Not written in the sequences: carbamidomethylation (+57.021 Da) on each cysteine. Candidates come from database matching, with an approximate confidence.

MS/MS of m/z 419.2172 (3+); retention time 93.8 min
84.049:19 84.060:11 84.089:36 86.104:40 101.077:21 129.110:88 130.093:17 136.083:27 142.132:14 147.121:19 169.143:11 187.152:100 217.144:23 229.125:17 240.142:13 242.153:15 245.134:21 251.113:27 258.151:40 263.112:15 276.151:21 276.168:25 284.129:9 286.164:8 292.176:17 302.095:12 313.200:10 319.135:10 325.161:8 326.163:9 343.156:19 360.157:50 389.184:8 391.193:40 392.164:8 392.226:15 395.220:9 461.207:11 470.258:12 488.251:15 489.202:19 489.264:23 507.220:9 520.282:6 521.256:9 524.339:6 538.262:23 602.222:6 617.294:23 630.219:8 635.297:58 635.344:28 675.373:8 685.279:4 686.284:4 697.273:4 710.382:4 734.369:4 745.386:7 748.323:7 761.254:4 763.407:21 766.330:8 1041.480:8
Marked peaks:
| m/z | ion |
|---|---|
| 276.151 | y2 |
| 635.297 | y5 |
| 763.407 | y6 |
| 1041.480 | y8 |
| 521.256 | y8²⁺ |
| 617.294 | y5-H2O |
| 745.386 | y6-H2O |
Peptide: TLDYKPFDEK
Posterior probability: 85%
Could also be: none of these (15%)
Modifications: none | Elemental formula: C58H86N12O19 | Monoisotopic mass: 1254.6132 Da | Mass error: +13.2 ppm | Share of listed intensity explained: 12% | Backbone bonds with an ion: 4 of 9 | Protein: Carbamoyl phosphate synthase small chain (carA, O25835) | Residues: 174-183 | Species: Helicobacter pylori

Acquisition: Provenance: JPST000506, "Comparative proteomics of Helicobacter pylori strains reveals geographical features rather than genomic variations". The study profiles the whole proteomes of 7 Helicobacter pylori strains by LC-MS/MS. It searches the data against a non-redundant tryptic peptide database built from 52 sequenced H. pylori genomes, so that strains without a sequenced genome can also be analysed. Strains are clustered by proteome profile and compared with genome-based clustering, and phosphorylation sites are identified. Experimental condition: organism: Helicobacter pylori. The proteins had been digested by trypsin.